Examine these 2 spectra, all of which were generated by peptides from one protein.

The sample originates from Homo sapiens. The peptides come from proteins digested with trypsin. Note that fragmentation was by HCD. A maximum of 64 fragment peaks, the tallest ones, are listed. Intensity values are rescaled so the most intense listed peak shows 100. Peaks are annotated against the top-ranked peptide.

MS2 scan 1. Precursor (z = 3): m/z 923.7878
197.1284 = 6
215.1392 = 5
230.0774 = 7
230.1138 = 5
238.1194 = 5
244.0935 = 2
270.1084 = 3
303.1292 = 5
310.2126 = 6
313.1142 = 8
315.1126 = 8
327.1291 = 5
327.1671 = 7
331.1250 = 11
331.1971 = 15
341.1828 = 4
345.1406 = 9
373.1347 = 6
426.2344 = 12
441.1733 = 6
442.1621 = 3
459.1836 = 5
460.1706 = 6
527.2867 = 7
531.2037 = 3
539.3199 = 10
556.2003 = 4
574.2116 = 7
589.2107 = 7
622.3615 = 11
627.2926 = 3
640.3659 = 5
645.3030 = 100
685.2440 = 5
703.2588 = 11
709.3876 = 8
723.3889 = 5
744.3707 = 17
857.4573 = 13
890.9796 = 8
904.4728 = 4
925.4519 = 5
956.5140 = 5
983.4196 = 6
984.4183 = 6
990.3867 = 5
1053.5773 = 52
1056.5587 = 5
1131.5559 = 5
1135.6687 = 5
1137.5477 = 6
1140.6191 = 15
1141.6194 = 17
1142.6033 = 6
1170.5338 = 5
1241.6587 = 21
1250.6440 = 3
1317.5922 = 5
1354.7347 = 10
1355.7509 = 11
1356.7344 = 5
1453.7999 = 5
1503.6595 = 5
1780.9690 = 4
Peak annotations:
mz,ion
331.20,y3
645.30,y6
744.37,y7
857.46,y8
956.51,y9
1053.58,y10
527.29,y10^2+
1140.62,y11
1241.66,y12
1354.73,y13
1453.80,y14
230.08,b2
331.13,b3
459.18,b4
574.21,b5
703.26,b6
990.39,b8
627.29,y6-18
313.11,b3-18
441.17,b4-18
442.16,b4-17
556.20,b5-18
685.24,b6-18
303.13,a3
197.13,int. PV
215.14,int. LT
230.11,int. TQ
244.09,int. QD
310.21,int. PVL
315.11,int. PGC(+57.02)
327.13,int. DTQ-18
327.17,int. PGTA
345.14,int. DTQ
373.13,int. QDE
426.23,int. PGTAV
460.17,int. DTQD
539.32,int. PGTAVL
1141.62,y11 M+1
Plausible peptides: {"(+43.01)-ADTQDEWTPGTAVLTSPVLVPGC(+57.02)PSK": 0.99}

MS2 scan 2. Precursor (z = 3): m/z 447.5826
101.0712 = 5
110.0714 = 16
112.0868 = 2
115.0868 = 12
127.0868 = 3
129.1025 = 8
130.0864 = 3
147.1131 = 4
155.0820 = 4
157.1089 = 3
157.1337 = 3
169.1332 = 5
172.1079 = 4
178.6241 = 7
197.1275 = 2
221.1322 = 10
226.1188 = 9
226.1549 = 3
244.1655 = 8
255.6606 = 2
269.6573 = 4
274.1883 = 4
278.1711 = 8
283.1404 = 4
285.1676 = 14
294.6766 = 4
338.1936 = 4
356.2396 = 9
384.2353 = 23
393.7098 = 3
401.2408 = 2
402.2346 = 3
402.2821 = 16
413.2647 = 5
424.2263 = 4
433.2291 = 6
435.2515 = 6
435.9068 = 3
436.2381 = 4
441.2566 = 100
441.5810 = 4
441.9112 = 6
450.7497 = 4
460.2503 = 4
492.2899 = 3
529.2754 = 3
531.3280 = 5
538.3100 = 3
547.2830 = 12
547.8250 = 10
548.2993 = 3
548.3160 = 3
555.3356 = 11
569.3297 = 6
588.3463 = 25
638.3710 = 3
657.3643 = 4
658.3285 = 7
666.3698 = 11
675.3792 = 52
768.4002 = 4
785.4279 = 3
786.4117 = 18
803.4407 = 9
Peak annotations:
mz,ion
147.11,y1
402.28,y3
531.33,y4
588.35,y5
294.68,y5^2+
675.38,y6
338.19,y6^2+
803.44,y7
450.75,y8^2+
285.17,b2
384.24,b3
441.26,b4
221.13,b4^2+
538.31,b5
269.66,b5^2+
666.37,b6
129.10,y1-18
130.09,y1-17
657.36,y6-18
785.43,y7-18
786.41,y7-17
393.71,y7-17^2+
424.23,b4-17
356.24,a3
413.26,a4
638.37,a6
441.58,precursor-18^3+
441.91,precursor-17^3+
127.09,int. GP-28
155.08,int. GP
226.12,int. PQ
283.14,int. GPQ
101.07,imm(Q)
112.09,imm(R-17)
Plausible peptides: {"RQVGPQSGEVRK": 0.90}

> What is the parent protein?
Methyl-CpG-binding domain protein 1 (MBD1, Q9UIS9).

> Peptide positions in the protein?
RQVGPQSGEVRK (98-109), ADTQDEWTPGTAVLTSPVLVPGCPSK (503-528).

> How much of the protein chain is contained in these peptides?
Together they cover 38 out of 605 residues (6%).